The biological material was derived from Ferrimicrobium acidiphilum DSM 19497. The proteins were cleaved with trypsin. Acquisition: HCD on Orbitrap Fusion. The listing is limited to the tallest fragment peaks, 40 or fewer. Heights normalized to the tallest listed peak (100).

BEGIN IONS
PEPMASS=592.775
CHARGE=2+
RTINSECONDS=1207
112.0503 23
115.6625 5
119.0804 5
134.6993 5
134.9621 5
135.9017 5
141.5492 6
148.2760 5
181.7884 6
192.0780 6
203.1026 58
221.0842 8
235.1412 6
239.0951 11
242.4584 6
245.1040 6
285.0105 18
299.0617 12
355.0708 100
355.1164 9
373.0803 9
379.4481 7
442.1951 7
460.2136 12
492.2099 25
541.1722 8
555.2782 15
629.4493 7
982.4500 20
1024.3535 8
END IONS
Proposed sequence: IPNTEPSNEPS [0.60]; or anything else [0.40]
Annotated peaks:
203.1026  y2
982.4500  b9
555.2782  b5
442.1951  internal PNTE